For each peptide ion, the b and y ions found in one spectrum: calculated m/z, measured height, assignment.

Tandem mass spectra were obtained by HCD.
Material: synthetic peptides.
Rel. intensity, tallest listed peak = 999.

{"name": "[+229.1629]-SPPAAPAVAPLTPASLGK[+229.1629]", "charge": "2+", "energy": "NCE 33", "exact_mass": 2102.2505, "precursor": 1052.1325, "MZ": [1521.920, 1450.883, 1302.762, 1282.793, 1183.725, 1112.688, 991.577, 920.540, 902.551, 894.035, 821.472, 801.503, 725.945, 653.382, 633.413, 582.345, 546.381, 433.297, 414.255, 376.276, 317.202], "rel": [61, 288, 61, 45, 166, 379, 197, 151, 76, 999, 76, 363, 30, 439, 45, 197, 45, 121, 15, 45, 272], "ion": ["y14", "y13", "b12", "y11", "y10", "y9", "b9", "b8", "y7", "y17²⁺", "b7", "y6", "y13²⁺", "b5", "y4", "b4", "y3", "y2", "b2", "y1", "b1"]}

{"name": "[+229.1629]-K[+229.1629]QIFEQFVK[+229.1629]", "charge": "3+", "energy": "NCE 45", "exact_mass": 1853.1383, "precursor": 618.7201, "MZ": [1379.809, 1267.725, 1232.740, 1139.666, 1104.682, 1026.582, 975.639, 879.514, 828.571, 750.471, 715.487, 690.408, 622.413, 616.874, 587.428, 552.845, 488.323, 475.344, 414.789, 376.276, 358.247, 294.218], "rel": [10, 20, 80, 40, 150, 110, 100, 120, 140, 140, 290, 40, 350, 380, 320, 519, 340, 519, 480, 889, 999, 360], "ion": ["b7", "y8", "b6", "y7", "b5", "y6", "b4", "y5", "b3", "y4", "b2", "b7²⁺", "y3", "b6²⁺", "b1", "b5²⁺", "b4²⁺", "y2", "b3²⁺", "y1", "b2²⁺", "b1²⁺"]}

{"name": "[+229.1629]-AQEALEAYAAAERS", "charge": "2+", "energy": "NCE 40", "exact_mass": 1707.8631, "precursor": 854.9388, "MZ": [1408.670, 1280.612, 1247.647, 1176.610, 1151.569, 1105.573, 1080.532, 967.448, 942.509, 871.472, 838.405, 802.418, 767.368, 742.430, 629.346, 604.305, 558.308, 533.268, 462.231, 429.266, 391.194, 301.207, 262.151], "rel": [80, 40, 40, 70, 160, 140, 90, 120, 649, 659, 350, 50, 110, 519, 999, 120, 729, 90, 130, 450, 50, 989, 460], "ion": ["y13", "y12", "b10", "b9", "y11", "b8", "y10", "y9", "b7", "b6", "y8", "b13²⁺", "y7", "b5", "b4", "y6", "b3", "y5", "y4", "b2", "y3", "b1", "y2"]}

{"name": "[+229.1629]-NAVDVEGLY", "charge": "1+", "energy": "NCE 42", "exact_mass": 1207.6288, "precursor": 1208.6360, "MZ": [914.478, 857.457, 728.414, 629.346, 514.319, 415.250, 344.213], "rel": [10, 40, 50, 919, 210, 689, 999], "ion": ["b7", "b6", "b5", "b4", "b3", "b2", "b1"]}

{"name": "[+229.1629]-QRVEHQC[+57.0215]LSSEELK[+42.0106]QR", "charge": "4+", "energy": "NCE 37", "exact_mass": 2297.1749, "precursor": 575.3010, "MZ": [1131.600, 1018.516, 1007.558, 931.484, 913.457, 879.500, 856.915, 844.452, 792.393, 742.441, 727.872, 715.410, 684.356, 640.840, 586.367, 584.298, 528.598, 514.330, 504.283, 485.584, 473.283, 466.246, 456.573, 440.254, 427.563, 389.868, 371.724, 358.229, 336.524, 303.178, 293.838, 293.687, 257.669, 237.145, 175.119], "rel": [20, 200, 20, 260, 80, 50, 200, 190, 220, 70, 100, 549, 250, 340, 759, 939, 30, 20, 849, 40, 999, 10, 180, 729, 70, 649, 170, 30, 240, 539, 20, 90, 20, 70, 310], "ion": ["y9", "y8", "b6", "y7", "b13²⁺", "b5", "b12²⁺", "y6", "b11²⁺", "b4", "b10²⁺", "y5", "b9²⁺", "b8²⁺", "y4", "b7²⁺", "b11³⁺", "b2", "b6²⁺", "b10³⁺", "y3", "y7²⁺", "b9³⁺", "b5²⁺", "b8³⁺", "b7³⁺", "b4²⁺", "b1", "b6³⁺", "y2", "b5³⁺", "y4²⁺", "b2²⁺", "y3²⁺", "y1"]}

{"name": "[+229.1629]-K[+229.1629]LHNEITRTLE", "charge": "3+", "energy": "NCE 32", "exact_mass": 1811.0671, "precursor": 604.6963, "MZ": [1225.654, 1112.569, 975.511, 861.468, 732.425, 700.512, 647.898, 619.341, 597.374, 587.428, 556.788, 540.832, 476.311, 419.289, 350.760, 294.218, 261.145, 148.060], "rel": [214, 285, 714, 285, 428, 143, 285, 285, 571, 357, 214, 928, 571, 999, 500, 571, 500, 428], "ion": ["y10", "y9", "y8", "y7", "y6", "b2", "b7²⁺", "y5", "b6²⁺", "b1", "y9²⁺", "b5²⁺", "b4²⁺", "b3²⁺", "b2²⁺", "b1²⁺", "y2", "y1"]}